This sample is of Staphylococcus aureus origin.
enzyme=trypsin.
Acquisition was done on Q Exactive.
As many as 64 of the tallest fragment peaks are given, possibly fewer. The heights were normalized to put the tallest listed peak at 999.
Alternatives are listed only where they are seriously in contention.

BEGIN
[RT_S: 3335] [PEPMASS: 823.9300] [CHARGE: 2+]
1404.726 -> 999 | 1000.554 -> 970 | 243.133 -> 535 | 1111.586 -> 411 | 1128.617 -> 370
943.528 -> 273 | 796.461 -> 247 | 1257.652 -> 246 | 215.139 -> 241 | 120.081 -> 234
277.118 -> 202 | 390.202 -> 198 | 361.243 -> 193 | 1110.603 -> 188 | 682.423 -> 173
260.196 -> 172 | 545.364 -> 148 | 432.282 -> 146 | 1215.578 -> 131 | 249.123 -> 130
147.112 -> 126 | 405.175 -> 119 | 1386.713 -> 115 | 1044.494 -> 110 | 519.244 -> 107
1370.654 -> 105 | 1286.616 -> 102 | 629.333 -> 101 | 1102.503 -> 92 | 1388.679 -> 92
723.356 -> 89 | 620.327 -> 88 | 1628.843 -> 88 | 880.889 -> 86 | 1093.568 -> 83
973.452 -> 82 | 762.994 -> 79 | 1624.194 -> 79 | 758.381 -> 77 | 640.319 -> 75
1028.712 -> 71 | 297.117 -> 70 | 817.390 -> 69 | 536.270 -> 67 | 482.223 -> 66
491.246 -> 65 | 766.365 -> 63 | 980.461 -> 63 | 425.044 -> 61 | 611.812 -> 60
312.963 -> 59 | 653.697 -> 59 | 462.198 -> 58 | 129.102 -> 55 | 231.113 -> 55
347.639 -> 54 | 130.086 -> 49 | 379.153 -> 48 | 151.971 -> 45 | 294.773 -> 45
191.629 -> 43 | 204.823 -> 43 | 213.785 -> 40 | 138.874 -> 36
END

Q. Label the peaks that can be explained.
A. {"1404.73": "y12", "1000.55": "y9", "243.13": "b2", "1111.59": "y10-17", "1128.62": "y10", "943.53": "y8", "796.46": "y7", "1257.65": "y11", "215.14": "a2", "120.08": "imm F", "277.12": "internal EF", "390.20": "b3", "361.24": "y3", "1110.60": "y10-18", "682.42": "y6", "260.20": "y2", "545.36": "y5", "432.28": "y4", "1215.58": "b10", "249.12": "internal EF-28", "147.11": "y1", "405.18": "internal FEQ", "1386.71": "y12-18", "519.24": "b4", "1286.62": "b11", "629.33": "y11(2+)", "1102.50": "b9", "620.33": "y11-18(2+)", "758.38": "y13-18(2+)", "491.25": "a4", "462.20": "internal FEQG", "129.10": "y1-18", "130.09": "y1-17"}

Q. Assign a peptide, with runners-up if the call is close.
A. LEFEQGFNHLATLK (confidence 0.99)

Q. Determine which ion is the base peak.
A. Peak at m/z 1404.726, assigned y12: the last 12 residues (FEQGFNHLATLK), charge 1+.

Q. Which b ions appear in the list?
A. b2, b3, b4, b9, b10 and b11.